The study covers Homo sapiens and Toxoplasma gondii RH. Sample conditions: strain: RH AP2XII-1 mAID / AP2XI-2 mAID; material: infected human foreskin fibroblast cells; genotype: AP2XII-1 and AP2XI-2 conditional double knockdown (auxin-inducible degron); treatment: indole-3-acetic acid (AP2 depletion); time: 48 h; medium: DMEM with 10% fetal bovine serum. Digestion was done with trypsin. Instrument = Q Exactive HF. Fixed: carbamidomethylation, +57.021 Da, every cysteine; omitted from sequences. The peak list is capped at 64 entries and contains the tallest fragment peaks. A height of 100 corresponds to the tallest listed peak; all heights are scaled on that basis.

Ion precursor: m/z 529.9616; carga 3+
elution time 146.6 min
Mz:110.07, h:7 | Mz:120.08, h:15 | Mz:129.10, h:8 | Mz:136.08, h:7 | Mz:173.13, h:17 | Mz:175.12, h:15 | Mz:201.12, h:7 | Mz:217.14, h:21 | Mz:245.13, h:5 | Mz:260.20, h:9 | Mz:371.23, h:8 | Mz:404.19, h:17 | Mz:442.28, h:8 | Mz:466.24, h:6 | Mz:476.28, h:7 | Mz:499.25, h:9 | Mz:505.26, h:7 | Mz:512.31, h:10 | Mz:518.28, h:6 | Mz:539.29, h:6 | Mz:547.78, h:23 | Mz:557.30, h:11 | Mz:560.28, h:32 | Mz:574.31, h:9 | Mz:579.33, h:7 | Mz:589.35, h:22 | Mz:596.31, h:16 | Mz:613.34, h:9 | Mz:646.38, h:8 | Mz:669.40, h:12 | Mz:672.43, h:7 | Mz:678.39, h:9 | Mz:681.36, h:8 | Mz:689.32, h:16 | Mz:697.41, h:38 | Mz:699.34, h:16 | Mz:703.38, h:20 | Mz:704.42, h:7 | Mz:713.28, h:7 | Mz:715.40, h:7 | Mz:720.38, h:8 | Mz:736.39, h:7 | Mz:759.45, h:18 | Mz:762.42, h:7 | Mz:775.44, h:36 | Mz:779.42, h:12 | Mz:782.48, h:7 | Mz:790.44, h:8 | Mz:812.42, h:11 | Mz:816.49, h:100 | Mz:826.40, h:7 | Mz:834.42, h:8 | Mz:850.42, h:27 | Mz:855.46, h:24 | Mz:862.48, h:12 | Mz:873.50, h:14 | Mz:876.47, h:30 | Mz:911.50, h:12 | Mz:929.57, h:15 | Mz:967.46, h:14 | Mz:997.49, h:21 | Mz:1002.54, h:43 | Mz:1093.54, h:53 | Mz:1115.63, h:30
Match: SLNGTIENLKEELK
ID confidence: almost certain
Elemental formula: C68H118N18O25
Calculated monoisotopic mass: 1586.8516 Da
Matched intensity: 15%
Cleavages seen: 7 of 13
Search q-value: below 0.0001
From protein: Uveal autoantigen with coiled-coil domains and ankyrin repeats (UACA, Q9BZF9)
Protein positions: 1123-1136
Protein's organism: Homo sapiens
Stretches of unproven order: S1-L2, N3-T5, N8-L9, L13-K14
Peak annotations: 129.10: y1-H2O+ | 173.13: a2+ | 201.12: b2+ | 260.20: y2+ | 371.23: y3-H2O+ | 518.28: y4+ | 646.38: y5+ | 873.50: y7+ | 1002.54: y8+ | 1115.63: y9+